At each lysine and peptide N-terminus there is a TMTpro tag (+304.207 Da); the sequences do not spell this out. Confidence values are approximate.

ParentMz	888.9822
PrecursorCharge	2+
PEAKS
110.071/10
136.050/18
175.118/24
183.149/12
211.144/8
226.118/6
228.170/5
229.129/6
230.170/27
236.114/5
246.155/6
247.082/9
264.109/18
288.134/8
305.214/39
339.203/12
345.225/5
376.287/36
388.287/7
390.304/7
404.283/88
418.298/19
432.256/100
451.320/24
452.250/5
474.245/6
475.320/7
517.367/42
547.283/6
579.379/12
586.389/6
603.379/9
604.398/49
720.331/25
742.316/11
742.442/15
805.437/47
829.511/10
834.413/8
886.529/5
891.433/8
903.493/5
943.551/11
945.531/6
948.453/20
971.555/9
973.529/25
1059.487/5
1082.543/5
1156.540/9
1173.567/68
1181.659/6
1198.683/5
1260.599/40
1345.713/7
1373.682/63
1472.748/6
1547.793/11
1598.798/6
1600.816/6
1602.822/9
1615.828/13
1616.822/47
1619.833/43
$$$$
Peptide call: VLSPQGGPW[+3.9949]DSVAR (90%)
PTMs: oxidation to kynurenine on W9
Mass error: +0.4 ppm
Bond coverage: 11 of 13
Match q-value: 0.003
Measured neutral mass: 1775.950 Da
What each peak is: 432.256 is y4, 404.283 is b1, 1173.567 is y11, 1373.682 is y13, 604.398 is b3, 517.367 is b2, 1260.599 is y12, 305.214 is tag ion, 376.287 is a1, 720.331 is y6-NH3, 175.118 is y1, 948.453 is y9, 943.551 is b7, 829.511 is b5, 1156.540 is y11-NH3, 834.413 is y7, 288.134 is int(PW[+3.9949]), 891.433 is y8, 1345.713 is b10, 547.283 is y5, 586.389 is b3-H2O, 246.155 is y2, 229.129 is y2-NH3, 226.118 is int(PQ), 886.529 is b6, 345.225 is y3, 1059.487 is y10-NH3

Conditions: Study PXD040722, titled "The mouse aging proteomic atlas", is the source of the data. Source species: Mus musculus. Sample details: strain: C57BL/6J; genotype: wild type; mixed in run: ages 6, 15, 24 and 30 months. Digested with trypsin. The mass spectrometer used for acquisition was Orbitrap Fusion Lumos.